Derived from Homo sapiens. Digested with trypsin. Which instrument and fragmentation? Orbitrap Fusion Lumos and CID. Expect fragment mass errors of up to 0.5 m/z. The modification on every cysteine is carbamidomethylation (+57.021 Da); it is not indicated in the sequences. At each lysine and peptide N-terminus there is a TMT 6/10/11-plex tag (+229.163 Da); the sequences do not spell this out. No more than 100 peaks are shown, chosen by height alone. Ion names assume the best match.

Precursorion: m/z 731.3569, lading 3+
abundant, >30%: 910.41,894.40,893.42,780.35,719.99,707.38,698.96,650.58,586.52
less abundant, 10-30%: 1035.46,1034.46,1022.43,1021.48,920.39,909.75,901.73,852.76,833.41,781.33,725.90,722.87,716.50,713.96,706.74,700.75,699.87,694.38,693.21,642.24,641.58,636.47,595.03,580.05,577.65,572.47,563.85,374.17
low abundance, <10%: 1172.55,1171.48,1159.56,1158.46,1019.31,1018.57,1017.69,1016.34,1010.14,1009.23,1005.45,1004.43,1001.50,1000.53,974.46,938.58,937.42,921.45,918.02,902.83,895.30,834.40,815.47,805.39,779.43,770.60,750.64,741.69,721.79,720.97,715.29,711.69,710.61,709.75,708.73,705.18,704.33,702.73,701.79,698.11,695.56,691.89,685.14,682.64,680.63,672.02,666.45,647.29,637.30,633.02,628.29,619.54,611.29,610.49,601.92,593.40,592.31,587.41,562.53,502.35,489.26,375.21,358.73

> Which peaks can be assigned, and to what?
374.17 [y3 +QAR] | 489.26 [y4 +D] | 693.21 [y6 +GF] | 780.35 [y7 +S] | 893.42 [y8 +L] | 1021.48 [y9 +Q] | 1158.46 [y10 +H] | 580.05 [y10^2+] | 680.63 [y12^2+ +SN] | 647.29 [b4] | 833.41 [b6 +SV] | 920.39 [b7 +S] | 1034.46 [b8 +N] | 1171.48 [b9 +H] | 586.52 [b9^2+] | 650.58 [b10^2+ +Q] | 706.74 [b11^2+ +L] | 750.64 [b12^2+ +S] | 910.41 [b15^2+ +GFD] | 1004.43 [y9-NH3] | 375.21 [y3 iso1] | 694.38 [y6 iso1] | 781.33 [y7 iso1] | 834.40 [b6 iso1] | 921.45 [b7 iso1] | 1005.45 [y9-NH3 iso1] | 1035.46 [b8 iso1]

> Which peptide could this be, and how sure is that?
ESSNSVSNHQLSGFDQAR (confident, 99%)

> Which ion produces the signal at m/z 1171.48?
At m/z 1171.48 the ion is b9, which denotes the first 9 residues (ESSNSVSNH), charge 1+.

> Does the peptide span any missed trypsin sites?
It has none.

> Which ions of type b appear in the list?
b4, b6, b7, b8, b9, b10, b11, b12 and b15.